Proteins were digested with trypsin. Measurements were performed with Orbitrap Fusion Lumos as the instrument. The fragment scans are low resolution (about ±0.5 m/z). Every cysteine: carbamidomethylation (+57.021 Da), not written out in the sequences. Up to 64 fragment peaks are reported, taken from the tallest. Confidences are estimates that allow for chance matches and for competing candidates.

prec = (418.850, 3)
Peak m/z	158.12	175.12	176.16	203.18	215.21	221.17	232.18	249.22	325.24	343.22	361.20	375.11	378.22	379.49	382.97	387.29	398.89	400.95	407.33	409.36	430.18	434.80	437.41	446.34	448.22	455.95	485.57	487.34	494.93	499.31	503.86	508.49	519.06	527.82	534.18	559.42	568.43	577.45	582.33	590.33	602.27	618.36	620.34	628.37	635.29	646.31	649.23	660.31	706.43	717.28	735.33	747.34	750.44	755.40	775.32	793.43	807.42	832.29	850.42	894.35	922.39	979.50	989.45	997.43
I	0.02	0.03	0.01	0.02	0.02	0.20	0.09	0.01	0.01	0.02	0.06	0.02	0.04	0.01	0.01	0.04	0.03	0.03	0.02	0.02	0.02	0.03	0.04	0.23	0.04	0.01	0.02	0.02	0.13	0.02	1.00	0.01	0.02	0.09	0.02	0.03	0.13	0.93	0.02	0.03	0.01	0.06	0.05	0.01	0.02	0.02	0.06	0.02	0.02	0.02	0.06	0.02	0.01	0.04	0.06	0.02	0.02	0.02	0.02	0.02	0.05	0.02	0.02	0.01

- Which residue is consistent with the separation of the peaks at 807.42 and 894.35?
  That is a gap of 86.93, so it matches serine (S) (residue mass 87.03).

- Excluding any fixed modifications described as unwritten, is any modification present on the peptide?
  No, nothing to report.

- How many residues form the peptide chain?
  Its length is 11 residues.

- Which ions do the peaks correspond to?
  y1 (175.12) | a2 (221.17) | y2 (232.18) | y3 (361.20) | y8^2 (446.34) | y4 (448.22) | y9-H2O^2 (494.93) | y9^2 (503.86) | y10-H2O^2 (568.43) | y10^2 (577.45) | y6 (620.34) | b5 (635.29) | y7-H2O (717.28) | y7 (735.33) | b7 (807.42) | b8 (894.35)

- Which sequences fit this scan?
  TFDRDDGSEGR (confidence 0.99)

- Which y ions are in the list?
  y1, y2, y3, y4, y6, y7, y8, y9 and y10.